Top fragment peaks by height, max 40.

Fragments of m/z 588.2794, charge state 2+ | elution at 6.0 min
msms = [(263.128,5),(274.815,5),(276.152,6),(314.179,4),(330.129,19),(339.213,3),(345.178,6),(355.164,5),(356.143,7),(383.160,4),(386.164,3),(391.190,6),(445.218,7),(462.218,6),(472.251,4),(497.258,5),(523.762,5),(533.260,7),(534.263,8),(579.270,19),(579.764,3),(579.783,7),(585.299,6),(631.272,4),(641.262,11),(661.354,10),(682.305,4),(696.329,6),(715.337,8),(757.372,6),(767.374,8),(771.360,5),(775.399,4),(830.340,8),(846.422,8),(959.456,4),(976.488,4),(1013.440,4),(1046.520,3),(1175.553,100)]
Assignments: y2 (276.152), y3 (391.190), y4 (462.218), y5 (533.260), y6 (661.354), y7 (775.399), y8 (846.422), y10 (1046.520), y10++ (523.762), b3 (330.129), y7-H2O (757.372), b4-H2O (383.160), b7-H2O (696.329), b8-H2O (767.374), parent-H2O++ (579.270), parent-NH3++ (579.764), parent (1175.553)
First choice: EAEANKAADEK
Confidence: secure
Modified residues: none | Theoretical neutral mass: 1174.5466 Da | Explained intensity: 64% | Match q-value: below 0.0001 | Protein match: Chaperone protein DnaK (dnaK, P20442) | Location: 513-523 | Neutral mass: 1174.544 Da | Order not fixed by the main ion series: A2-E3, E10-K11

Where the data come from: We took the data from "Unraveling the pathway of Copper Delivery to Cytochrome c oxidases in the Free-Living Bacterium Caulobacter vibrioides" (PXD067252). Species sampled: Caulobacter vibrioides NA1000. Sample conditions: strain: NA1000; material: whole cells. The protease used was trypsin. MS instrument: timsTOF Pro.